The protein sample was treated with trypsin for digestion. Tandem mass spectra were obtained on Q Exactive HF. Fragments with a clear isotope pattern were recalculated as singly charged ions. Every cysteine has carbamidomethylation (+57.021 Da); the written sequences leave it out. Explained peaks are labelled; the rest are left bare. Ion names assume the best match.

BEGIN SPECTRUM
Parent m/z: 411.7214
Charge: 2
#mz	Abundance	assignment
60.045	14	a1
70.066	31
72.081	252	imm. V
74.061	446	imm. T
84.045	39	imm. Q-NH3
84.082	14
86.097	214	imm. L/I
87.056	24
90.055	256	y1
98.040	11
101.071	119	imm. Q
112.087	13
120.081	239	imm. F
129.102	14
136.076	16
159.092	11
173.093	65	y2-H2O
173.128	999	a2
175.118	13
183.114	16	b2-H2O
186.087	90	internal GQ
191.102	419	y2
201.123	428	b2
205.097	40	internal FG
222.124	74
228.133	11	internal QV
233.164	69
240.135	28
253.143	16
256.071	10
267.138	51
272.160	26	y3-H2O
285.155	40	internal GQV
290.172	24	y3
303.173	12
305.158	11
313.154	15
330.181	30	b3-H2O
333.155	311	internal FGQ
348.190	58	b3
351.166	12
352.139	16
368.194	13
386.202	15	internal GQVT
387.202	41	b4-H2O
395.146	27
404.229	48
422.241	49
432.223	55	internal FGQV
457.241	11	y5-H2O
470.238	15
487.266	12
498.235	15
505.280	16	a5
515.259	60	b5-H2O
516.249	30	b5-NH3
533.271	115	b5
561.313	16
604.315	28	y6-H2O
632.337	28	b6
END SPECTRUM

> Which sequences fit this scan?
* SLFGQVTA, probability 0.98